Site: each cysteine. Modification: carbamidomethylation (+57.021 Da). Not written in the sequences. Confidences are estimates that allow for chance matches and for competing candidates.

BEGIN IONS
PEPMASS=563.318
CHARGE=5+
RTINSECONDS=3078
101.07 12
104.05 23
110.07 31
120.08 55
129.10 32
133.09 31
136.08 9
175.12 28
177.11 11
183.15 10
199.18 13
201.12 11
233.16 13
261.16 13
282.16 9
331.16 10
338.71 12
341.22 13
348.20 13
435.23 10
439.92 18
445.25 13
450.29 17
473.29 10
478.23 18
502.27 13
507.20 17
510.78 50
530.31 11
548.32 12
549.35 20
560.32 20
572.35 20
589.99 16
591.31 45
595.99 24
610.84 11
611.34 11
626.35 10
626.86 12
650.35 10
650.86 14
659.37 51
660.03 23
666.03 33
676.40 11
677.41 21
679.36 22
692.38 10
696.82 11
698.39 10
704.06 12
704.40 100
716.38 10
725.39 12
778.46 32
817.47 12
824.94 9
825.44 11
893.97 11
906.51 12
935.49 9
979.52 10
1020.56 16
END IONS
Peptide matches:
#1 SDKFLIIPLHSLMPTVNQTQVFKR 0.99
Monoisotopic mass: 2811.5469 Da
Protein match: ATP-dependent DNA/RNA helicase DHX36 (DHX36, Q9H2U1)
Position in protein: 516-539
Ion assignments:
175.12 → y1
450.29 → y3
549.35 → y4
677.41 → y5
778.46 → y6
906.51 → y7
1020.56 → y8
510.78 → y8++
560.32 → y9++
610.84 → y10++
659.37 → y11++
439.92 → y11+++
824.94 → y14++
595.99 → y15+++
666.03 → y17+++
331.16 → b3
478.23 → b4
591.31 → b5
704.40 → b6
817.47 → b7
626.35 → b11++
445.25 → y7-NH3++
502.27 → y8-NH3++
650.35 → y11-H2O++
716.38 → y12-NH3++
201.12 → int. SL
233.16 → int. FL-CO
261.16 → int. FL
348.20 → int. PLH
435.23 → int. PLHS
548.32 → int. PLHSL
679.36 → int. PLHSLM
101.07 → immonium Q
104.05 → immonium M
110.07 → immonium H
120.08 → immonium F
611.34 → y10++ 13C
626.86 → b11++ 13C
825.44 → y14++ 13C

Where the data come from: The sample comes from Homo sapiens. Digestion of the proteins employed trypsin. The fragmentation method was HCD.